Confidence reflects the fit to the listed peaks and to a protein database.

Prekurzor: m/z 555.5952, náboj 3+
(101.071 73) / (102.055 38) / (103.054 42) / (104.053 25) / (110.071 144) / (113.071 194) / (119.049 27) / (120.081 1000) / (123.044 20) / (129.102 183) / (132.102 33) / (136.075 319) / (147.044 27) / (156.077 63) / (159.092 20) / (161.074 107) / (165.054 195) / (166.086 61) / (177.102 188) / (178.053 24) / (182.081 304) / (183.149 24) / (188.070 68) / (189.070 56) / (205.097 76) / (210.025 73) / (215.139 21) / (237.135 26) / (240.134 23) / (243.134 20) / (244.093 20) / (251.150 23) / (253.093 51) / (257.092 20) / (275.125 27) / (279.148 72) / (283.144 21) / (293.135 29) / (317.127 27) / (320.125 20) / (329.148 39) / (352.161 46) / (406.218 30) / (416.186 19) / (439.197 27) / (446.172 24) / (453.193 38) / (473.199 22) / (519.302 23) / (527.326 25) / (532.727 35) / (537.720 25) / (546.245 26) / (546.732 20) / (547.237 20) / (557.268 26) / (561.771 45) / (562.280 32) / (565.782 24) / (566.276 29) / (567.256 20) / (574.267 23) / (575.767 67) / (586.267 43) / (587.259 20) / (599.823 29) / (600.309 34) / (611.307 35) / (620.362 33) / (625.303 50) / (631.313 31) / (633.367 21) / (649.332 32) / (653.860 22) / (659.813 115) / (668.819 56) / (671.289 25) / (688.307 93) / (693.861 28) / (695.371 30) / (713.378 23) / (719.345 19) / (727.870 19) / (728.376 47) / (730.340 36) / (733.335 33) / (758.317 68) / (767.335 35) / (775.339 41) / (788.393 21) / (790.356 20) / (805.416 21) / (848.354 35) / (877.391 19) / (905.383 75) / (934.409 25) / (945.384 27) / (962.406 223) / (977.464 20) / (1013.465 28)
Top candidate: GMQEKNPIDHVSFY
Certainty: 0.99
Formula: C74H109N19O23S
Calculated monoisotopic mass: 1663.7664 Da
Share of listed intensity explained: 49%
Bonds covered: 11 of 13
Protein's organism: Homo sapiens
Order not shown by the fragments: G1-M2, P7-I8
Fragment annotation: Q immonium at 101.071, E immonium at 102.055, M immonium at 104.053, H immonium at 110.071, F immonium at 120.081, Y immonium at 136.075, a2 at 161.074, y1 at 182.081, b2 at 189.070, int. HV at 237.135, int. DH at 253.093, b3 at 317.127, y2 at 329.148, int. DHV at 352.161, y3 at 416.186, int. DHVS at 439.197, b4 at 446.172, b10-17^2 at 567.256, b5 at 574.267, b10^2 at 575.767, b11^2 at 625.303, int. PIDHVS at 649.332, b12-18^2 at 659.813, b12^2 at 668.819, b6-17 at 671.289, b6 at 688.307, y12-17^2 at 730.340, y6 at 767.335, y8 at 977.464, b9 at 1013.465

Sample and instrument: Material from Homo sapiens was analysed. Sample details: material: prefrontal cortex, sarkosyl-insoluble filament extract; clinical group: FTLD-TDP type C; extract: sarkosyl-insoluble, chymotrypsin digest; fraction: 4. Cleavage enzyme: chymotrypsin. Instrument used: Q Exactive Plus. Fragmentation used: HCD.